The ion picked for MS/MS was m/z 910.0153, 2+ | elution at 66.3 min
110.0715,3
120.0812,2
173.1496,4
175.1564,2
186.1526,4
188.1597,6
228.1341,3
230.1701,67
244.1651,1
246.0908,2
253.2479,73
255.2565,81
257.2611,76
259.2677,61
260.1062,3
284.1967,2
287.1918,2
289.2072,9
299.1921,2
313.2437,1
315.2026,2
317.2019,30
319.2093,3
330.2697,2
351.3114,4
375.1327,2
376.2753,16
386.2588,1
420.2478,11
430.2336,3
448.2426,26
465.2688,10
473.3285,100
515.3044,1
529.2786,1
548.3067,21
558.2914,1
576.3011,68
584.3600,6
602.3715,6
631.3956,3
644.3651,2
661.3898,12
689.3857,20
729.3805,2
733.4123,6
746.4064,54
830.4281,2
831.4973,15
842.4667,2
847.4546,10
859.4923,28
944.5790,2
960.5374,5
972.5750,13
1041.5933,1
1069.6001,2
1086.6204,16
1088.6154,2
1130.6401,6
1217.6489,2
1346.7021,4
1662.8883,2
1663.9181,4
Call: [TMT6plex]-SMQIGLINMEPK[TMT6plex] [99%]
Mods: a TMT 6/10/11-plex tag on the N-terminus and a TMT 6/10/11-plex tag on K12 | Cleavages seen: 11 of 11 | Protein: Cupin type-1 domain-containing protein (KIW84_076090, A0A9D4VX01) | Protein's organism: Pisum sativum | Order not shown by the fragments: none
Annotation: 473.3285: y2 | 576.3011: b3 | 230.1701: whole tag | 746.4064: b5 | 317.2019: b1 | 859.4923: b6 | 448.2426: b2 | 548.3067: a3 | 689.3857: b4 | 1086.6204: b8 | 376.2753: y1 | 831.4973: a6 | 972.5750: b7 | 661.3898: a4 | 420.2478: a2 | 847.4546: y5 | 289.2072: a1 | 602.3715: y3 | 584.3600: y3-H2O | 733.4123: y4 | 1130.6401: y8 | 960.5374: y6 | 1346.7021: b10 | 228.1341: int(IN) | 430.2336: b2-H2O | 260.1062: int(MQ) | 944.5790: a7 | 842.4667: b6-NH3 | 1217.6489: b9 | 246.0908: int(NM) | 284.1967: int(IGL) | 729.3805: b5-NH3 | 1069.6001: b8-NH3 | 830.4281: y5-NH3 | 375.1327: int(NME) | 558.2914: b3-H2O

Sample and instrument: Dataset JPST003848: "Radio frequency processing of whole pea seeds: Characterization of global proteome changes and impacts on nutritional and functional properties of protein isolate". Sample source (organism): Lathyrus oleraceus subsp. oleraceus. Conditions of this sample: material: seed protein isolate. Enzyme used for proteolysis: trypsin. Source instrument: Q Exactive.